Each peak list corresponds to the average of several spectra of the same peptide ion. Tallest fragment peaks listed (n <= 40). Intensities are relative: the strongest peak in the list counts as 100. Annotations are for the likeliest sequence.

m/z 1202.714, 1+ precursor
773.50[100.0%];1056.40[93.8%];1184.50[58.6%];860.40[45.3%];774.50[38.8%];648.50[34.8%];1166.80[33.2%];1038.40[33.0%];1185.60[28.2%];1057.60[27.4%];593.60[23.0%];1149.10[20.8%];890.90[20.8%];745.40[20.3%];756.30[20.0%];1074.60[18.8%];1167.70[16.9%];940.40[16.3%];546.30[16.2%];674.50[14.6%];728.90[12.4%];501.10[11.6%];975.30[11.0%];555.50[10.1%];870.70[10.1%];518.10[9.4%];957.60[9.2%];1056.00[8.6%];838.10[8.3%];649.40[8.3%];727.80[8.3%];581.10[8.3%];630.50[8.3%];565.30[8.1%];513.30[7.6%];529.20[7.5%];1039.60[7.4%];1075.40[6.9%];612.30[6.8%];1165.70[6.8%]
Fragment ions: 501.10 is y5 | 555.50 is b5 | 648.50 is y6 | 649.40 is y6 isotope | 674.50 is a6 | 745.40 is a7 | 773.50 is b7 | 774.50 is b7 isotope | 860.40 is y8 | 957.60 is b9 or y9-18 | 1038.40 is b10-18 | 1039.60 is b10-18 isotope | 1056.40 is b10 | 1057.60 is b10 isotope | 1074.60 is y10 | 1075.40 is y10 isotope | 1184.50 is parent-18
Assignment: KVDLVFAPSVK
Reliability: 99%
Lower-ranked matches: none
Mods: none | Calculated monoisotopic mass: 1201.7071 Da | Bonds covered: 6 of 10 | Species: Escherichia coli | Order not shown by the fragments: V2-D3, L4-V5, P8-V10

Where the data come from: organism=Escherichia coli. Tandem mass spectra were obtained by CID. Fragments were measured at unit resolution, so match them within 0.5 m/z.